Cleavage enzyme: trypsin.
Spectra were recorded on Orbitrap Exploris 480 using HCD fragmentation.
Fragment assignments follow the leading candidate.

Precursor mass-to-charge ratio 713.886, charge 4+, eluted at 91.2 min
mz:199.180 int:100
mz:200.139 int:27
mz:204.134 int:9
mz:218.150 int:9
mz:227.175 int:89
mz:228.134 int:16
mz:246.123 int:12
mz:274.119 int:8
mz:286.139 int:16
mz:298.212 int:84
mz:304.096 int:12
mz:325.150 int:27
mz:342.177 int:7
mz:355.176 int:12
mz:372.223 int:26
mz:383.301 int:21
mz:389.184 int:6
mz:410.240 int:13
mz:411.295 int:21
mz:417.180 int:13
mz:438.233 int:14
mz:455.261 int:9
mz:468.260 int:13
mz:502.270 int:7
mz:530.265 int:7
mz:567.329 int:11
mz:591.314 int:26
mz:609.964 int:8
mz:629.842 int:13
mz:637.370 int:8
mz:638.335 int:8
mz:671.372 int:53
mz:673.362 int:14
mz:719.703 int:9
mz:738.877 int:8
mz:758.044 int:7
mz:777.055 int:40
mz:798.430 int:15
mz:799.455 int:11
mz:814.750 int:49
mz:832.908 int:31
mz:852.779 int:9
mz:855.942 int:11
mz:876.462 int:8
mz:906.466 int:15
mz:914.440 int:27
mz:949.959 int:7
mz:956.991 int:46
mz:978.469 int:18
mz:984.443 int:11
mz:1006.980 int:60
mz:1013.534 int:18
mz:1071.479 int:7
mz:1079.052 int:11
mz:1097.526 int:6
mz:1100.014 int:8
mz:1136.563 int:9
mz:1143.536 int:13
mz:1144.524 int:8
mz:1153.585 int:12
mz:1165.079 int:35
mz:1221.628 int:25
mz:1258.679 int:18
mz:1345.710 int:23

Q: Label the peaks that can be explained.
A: 204.134 (y2), 372.223 (y4), 671.372 (y7), 1258.679 (y13), 629.842 (y13++), 1345.710 (y14), 673.362 (y14++), 798.430 (y16++), 855.942 (y17++), 906.466 (y18++), 956.991 (y19++), 638.335 (y19+++), 1013.534 (y20++), 1079.052 (y21++), 719.703 (y21+++), 1136.563 (y22++), 758.044 (y22+++), 1165.079 (y23++), 777.055 (y23+++), 1221.628 (y24++), 814.750 (y24+++), 227.175 (b2), 298.212 (b3), 411.295 (b4), 455.261 (y5-H2O), 228.134 (y5-H2O++), 199.180 (a2), 383.301 (a4), 286.139 (int. LGD), 304.096 (int. GDM), 417.180 (int. LGDM)

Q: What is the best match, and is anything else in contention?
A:
  ILAILGDMITTDHISPAGSFKPTTPAGK (prob. 99%)

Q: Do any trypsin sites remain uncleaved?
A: No missed sites.